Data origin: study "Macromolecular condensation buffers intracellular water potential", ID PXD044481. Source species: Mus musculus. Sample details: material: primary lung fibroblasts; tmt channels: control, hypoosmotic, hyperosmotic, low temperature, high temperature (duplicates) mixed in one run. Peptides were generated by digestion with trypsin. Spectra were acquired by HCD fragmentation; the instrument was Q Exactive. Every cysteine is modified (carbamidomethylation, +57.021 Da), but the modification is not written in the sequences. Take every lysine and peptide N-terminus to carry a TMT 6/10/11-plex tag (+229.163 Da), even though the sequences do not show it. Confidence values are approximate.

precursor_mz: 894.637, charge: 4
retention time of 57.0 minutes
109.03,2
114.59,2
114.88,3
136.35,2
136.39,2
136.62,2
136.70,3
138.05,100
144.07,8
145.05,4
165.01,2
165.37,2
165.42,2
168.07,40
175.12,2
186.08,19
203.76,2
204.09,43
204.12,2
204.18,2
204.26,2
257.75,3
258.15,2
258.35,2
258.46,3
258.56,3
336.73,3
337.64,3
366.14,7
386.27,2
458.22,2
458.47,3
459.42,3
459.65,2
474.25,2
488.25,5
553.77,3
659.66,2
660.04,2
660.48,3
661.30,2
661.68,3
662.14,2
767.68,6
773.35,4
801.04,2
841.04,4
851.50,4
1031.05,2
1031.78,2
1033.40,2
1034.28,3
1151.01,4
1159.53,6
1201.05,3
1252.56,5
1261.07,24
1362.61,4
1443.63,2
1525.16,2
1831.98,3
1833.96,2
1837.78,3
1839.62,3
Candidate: RHEEGHMLN[Glycan:HexNAc3Hex4]CTCFGQGR [high]
Chemical formula: C139[13C]4H228N35[15N]O64S3
Matched intensity: 68%
Bonds covered: 4 of 16
Source protein: Fibronectin (Fn1, P11276)
Protein positions: 534-550
Residues the ladder does not order: H2-H6, L8-G16
Peak assignments:
109.03,2 "n/a"
114.59,2 "n/a"
114.88,3 "n/a"
136.35,2 "n/a"
136.39,2 "n/a"
136.62,2 "n/a"
136.70,3 "n/a"
138.05,100 "HexNAc fragment oxonium"
144.07,8 "HexNAc fragment oxonium"
145.05,4 "n/a"
165.01,2 "n/a"
165.37,2 "n/a"
165.42,2 "n/a"
168.07,40 "HexNAc-2H2O oxonium"
175.12,2 "y_1"
186.08,19 "HexNAc-H2O oxonium"
203.76,2 "n/a"
204.09,43 "HexNAc oxonium"
204.12,2 "n/a"
204.18,2 "n/a"
204.26,2 "n/a"
257.75,3 "n/a"
258.15,2 "n/a"
258.35,2 "n/a"
258.46,3 "n/a"
258.56,3 "n/a"
336.73,3 "n/a"
337.64,3 "n/a"
366.14,7 "HexHexNAc oxonium"
386.27,2 "b_1"
458.22,2 "n/a"
458.47,3 "n/a"
459.42,3 "n/a"
459.65,2 "n/a"
474.25,2 "n/a"
488.25,5 "b_6++"
553.77,3 "b_7++"
659.66,2 "n/a"
660.04,2 "n/a"
660.48,3 "n/a"
661.30,2 "n/a"
661.68,3 "n/a"
662.14,2 "n/a"
767.68,6 "n/a"
773.35,4 "Y0+++"
801.04,2 "n/a"
841.04,4 "Y1+++"
851.50,4 "n/a"
1031.05,2 "n/a"
1031.78,2 "n/a"
1033.40,2 "n/a"
1034.28,3 "n/a"
1151.01,4 "n/a"
1159.53,6 "Y0++"
1201.05,3 "n/a"
1252.56,5 "n/a"
1261.07,24 "Y1++"
1362.61,4 "Y2++"
1443.63,2 "Y3++"
1525.16,2 "n/a"
1831.98,3 "n/a"
1833.96,2 "n/a"
1837.78,3 "n/a"
1839.62,3 "n/a"